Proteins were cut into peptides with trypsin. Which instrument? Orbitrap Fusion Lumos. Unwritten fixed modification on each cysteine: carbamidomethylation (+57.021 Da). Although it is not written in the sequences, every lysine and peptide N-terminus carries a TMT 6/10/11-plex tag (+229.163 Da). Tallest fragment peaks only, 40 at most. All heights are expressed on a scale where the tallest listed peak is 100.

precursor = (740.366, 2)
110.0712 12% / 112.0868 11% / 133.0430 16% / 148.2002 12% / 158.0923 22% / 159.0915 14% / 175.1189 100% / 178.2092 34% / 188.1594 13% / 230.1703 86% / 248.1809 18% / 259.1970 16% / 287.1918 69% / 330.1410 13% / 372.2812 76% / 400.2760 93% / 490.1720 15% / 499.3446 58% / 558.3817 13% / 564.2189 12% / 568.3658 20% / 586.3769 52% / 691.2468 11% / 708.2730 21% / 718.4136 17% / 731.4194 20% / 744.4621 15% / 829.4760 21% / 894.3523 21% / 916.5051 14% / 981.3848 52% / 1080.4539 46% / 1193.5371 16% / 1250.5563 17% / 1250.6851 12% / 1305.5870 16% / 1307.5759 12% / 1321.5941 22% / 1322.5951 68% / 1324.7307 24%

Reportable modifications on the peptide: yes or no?
No, none.

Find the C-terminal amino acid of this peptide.
R, arginine.

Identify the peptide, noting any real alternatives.
GIVSWGSGCGDR 99%

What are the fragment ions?
175.1189: y1, 564.2189: y5, 708.2730: y7, 894.3523: y8, 981.3848: y9, 1080.4539: y10, 1193.5371: y11, 287.1918: b1, 400.2760: b2, 499.3446: b3, 586.3769: b4, 829.4760: b6, 916.5051: b7, 158.0923: y1-NH3, 330.1410: y3-NH3, 490.1720: y4-NH3, 691.2468: y7-NH3, 568.3658: b4-H2O, 259.1970: a1, 372.2812: a2, 558.3817: a4, 112.0868: imm. R-NH3, 133.0430: imm. C(cam), 159.0915: imm. W, 230.1703: tag ion

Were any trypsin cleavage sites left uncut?
No missed sites.

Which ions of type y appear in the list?
y1, y5, y7, y8, y9, y10 and y11.

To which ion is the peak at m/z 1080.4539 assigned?
m/z 1080.4539 is assigned as y10, that is, the last 10 residues (VSWGSGCGDR), charge 1+.